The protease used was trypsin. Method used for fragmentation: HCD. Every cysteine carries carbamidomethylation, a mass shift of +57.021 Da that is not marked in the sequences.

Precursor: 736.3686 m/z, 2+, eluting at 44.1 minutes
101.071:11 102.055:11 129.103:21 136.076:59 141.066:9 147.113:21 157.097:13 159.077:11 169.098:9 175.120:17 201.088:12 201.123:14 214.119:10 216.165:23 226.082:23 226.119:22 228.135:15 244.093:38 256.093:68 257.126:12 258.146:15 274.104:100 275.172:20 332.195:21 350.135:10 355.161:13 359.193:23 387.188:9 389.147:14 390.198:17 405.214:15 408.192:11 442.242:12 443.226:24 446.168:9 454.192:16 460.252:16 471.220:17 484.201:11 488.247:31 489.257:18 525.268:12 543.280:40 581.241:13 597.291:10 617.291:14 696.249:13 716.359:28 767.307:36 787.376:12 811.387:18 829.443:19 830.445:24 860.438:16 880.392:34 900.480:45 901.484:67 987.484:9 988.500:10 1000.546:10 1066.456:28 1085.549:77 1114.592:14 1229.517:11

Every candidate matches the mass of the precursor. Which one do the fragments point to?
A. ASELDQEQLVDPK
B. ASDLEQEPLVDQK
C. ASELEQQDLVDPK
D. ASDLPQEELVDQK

ASDLPQEELVDQK (D). Ion matches (b and y): 3 for A, 8 for B, 3 for C and 10 for D.

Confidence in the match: 99%
Matched peaks: 274.104: b3, 1085.549: y9, 256.093: b3-H2O, 543.280: y9^2+, 359.193: a4, 147.113: y1, 129.103: y1-H2O, 275.172: y2, 390.198: y3, 860.438: y7, 258.146: y2-NH3, 355.161: int. PQE, 159.077: b2, 101.071: imm(Q), 102.055: imm(E), 484.201: int. PQEE, 597.291: int. PQEEL, 988.500: y8, 141.066: b2-H2O, 387.188: b4